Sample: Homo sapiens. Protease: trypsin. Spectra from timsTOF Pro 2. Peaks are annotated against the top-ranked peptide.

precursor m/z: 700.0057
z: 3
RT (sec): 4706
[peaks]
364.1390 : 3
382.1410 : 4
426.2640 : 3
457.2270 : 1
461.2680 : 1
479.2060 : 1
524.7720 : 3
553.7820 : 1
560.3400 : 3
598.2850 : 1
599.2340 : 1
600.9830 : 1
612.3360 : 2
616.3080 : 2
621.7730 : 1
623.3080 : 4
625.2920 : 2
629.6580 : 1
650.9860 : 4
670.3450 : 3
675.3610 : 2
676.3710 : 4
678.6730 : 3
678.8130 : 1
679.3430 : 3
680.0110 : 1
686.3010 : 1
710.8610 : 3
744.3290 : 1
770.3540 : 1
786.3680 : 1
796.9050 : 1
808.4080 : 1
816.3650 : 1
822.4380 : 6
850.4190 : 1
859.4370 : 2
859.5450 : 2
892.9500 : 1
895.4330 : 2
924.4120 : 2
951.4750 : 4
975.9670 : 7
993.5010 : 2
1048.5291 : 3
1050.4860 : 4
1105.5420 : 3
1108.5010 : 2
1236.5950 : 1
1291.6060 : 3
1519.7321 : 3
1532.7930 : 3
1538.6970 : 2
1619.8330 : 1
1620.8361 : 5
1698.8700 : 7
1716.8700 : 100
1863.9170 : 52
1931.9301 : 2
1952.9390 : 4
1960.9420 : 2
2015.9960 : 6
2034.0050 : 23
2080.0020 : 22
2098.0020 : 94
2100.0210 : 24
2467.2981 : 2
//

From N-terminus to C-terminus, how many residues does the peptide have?
It contains 19 residues.

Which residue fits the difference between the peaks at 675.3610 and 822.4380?
Gap: 147.0770 | Match: phenylalanine (F) | Residue mass: 147.0684

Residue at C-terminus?
Lysine, written K.

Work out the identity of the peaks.
461.2680 = y(4); 560.3400 = y(5) +V; 675.3610 = y(6) +D; 822.4380 = y(7) +F; 951.4750 = y(8) +E; 1048.5291 = y(9) +P; 524.7720 = y(9)²⁺; 1105.5420 = y(10) +G; 1291.6060 = y(12) +GE; 1532.7930 = y(14) +LK; 1619.8330 = y(15) +S; 1716.8700 = y(16) +P; 1863.9170 = y(17) +M(+15.99); 975.9670 = y(18)²⁺ +S; 650.9860 = y(18)³⁺; 382.1410 = b(3) +FSM(+15.99); 1050.4860 = b(10); 1538.6970 = b(14); 1698.8700 = y(16)-H2O; 850.4190 = y(16)-NH3²⁺; 364.1390 = b(3)-H2O; 924.4120 = b(17)-NH3²⁺; 678.6730 = precursor-CH4SO³⁺; 2098.0020 = precursor; 612.3360 = int(PSLKGE)

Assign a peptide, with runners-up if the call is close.
FSM(+15.99)PSLKGEGPEFDVNLSK
Assignment confidence: very high, 99%